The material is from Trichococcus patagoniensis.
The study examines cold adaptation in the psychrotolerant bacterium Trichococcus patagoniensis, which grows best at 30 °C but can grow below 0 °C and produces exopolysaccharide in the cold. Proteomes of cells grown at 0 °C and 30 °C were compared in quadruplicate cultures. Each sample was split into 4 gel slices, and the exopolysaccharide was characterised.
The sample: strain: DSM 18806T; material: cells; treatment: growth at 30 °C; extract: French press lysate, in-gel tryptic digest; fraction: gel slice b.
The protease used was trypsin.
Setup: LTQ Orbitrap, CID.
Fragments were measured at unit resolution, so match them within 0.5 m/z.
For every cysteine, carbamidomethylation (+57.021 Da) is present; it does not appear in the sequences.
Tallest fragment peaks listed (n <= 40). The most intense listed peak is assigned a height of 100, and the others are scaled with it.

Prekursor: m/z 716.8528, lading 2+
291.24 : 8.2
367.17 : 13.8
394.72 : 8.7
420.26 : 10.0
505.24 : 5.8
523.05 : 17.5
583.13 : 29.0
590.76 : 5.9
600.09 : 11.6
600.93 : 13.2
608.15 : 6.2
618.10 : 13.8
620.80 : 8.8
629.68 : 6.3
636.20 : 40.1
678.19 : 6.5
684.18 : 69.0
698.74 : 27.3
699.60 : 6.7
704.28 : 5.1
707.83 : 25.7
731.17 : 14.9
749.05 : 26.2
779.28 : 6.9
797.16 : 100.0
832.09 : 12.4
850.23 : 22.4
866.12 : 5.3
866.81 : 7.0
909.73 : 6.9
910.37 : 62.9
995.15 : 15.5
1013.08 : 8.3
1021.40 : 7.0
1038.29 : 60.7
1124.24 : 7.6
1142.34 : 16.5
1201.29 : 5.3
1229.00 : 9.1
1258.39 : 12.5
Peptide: SSGYQILTYESGK [0.99]
Modified residues: none
Precursor mass error: +2.0 ppm
Explained intensity: 85%
Bonds covered: 8 of 12
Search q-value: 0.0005
Source protein: Zn/Cd-binding protein ZinT (C8U37_102151, A0A2T5IQG2)
Residues whose order the peaks leave open: G3-Y4, S11-K13
Peak labels: 291.24 y3; 420.26 y4; 583.13 y5; 684.18 y6; 797.16 y7; 910.37 y8; 1038.29 y9; 1258.39 y11; 629.68 y11++; 394.72 b4; 523.05 b5; 636.20 b6; 749.05 b7; 850.23 b8; 1013.08 b9; 1142.34 b10; 779.28 y7-H2O; 1021.40 y9-NH3; 620.80 y11-H2O++; 505.24 b5-H2O; 618.10 b6-H2O; 731.17 b7-H2O; 832.09 b8-H2O; 995.15 b9-H2O; 1124.24 b10-H2O; 367.17 a4; 608.15 a6; 707.83 p-H2O++